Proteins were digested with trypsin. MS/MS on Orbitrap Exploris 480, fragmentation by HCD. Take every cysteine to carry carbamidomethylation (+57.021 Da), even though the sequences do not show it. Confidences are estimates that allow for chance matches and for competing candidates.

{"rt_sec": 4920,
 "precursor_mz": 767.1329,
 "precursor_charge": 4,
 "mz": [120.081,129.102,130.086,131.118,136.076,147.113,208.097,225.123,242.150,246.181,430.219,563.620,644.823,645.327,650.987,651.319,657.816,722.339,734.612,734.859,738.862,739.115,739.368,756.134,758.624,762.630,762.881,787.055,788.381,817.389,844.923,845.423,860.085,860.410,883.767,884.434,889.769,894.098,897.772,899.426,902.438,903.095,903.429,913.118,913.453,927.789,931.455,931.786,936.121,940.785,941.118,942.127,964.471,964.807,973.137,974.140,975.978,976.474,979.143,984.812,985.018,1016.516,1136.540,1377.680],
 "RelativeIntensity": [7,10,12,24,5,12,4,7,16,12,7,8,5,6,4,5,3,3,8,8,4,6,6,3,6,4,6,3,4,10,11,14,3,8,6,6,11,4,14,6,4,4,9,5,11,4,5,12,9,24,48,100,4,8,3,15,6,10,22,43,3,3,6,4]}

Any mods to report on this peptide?
Modifications to report: none.

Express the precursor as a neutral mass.
Taking the proton mass 1.00728 off the m/z and then multiplying by 4 gives 3064.502 Da.

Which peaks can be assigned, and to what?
[(120.081, "immonium F"), (129.102, "y1-H2O"), (130.086, "y1-NH3"), (147.113, "y1"), (225.123, "b2-NH3"), (242.150, "b2"), (246.181, "y2"), (430.219, "y10³⁺"), (563.620, "y14³⁺"), (644.823, "y10²⁺"), (645.327, "b17³⁺"), (650.987, "y16³⁺"), (651.319, "y16³⁺ M+1"), (738.862, "y25⁴⁺"), (739.115, "y25⁴⁺ M+1"), (739.368, "y25⁴⁺ M+2"), (762.630, "prec-H2O⁴⁺"), (762.881, "prec-NH3⁴⁺"), (788.381, "y13²⁺"), (844.923, "y14²⁺"), (845.423, "y14²⁺ M+1"), (897.772, "b23³⁺"), (902.438, "y15²⁺"), (913.118, "y23³⁺"), (913.453, "y23³⁺ M+1"), (940.785, "b24³⁺"), (941.118, "b24³⁺ M+1"), (942.127, "y24³⁺"), (975.978, "y16²⁺"), (976.474, "y16²⁺ M+1"), (984.812, "y25³⁺"), (1016.516, "b9"), (1377.680, "b12")]

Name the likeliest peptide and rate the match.
IQSAPRFESVFDLATDRQRCTPDEVK (0.99)